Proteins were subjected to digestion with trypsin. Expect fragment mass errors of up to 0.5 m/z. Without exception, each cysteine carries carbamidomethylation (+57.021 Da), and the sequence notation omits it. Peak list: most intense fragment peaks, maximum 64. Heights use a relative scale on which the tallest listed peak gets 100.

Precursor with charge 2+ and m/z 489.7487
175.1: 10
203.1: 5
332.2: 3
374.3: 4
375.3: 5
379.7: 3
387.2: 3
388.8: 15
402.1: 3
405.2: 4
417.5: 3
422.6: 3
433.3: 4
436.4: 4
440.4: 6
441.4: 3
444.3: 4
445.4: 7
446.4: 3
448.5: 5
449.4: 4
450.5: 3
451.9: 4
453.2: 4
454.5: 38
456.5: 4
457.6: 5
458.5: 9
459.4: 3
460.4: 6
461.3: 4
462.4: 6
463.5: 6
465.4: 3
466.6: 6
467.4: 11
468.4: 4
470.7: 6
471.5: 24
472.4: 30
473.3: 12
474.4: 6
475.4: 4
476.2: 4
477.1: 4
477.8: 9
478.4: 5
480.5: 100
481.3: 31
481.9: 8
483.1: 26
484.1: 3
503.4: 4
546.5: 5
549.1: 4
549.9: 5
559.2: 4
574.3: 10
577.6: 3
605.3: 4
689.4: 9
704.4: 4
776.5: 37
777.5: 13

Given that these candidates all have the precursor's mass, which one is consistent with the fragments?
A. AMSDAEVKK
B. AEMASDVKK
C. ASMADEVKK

A, that is, AMSDAEVKK. b and y ions matched in the spectrum: 12 for A, 5 for B and 7 for C.

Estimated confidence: 99%
Fragment matches: {"y3": 374.3, "y4": 503.4, "y5": 574.3, "y6": 689.4, "y7": 776.5, "y7 2+": 388.8, "y8 2+": 454.5, "b2": 203.1, "b4": 405.2, "b5": 476.2, "b6": 605.3, "b7": 704.4, "b4-H2O": 387.2, "a2": 175.1, "parent-H2O 2+": 480.5, "y7 isotope": 777.5}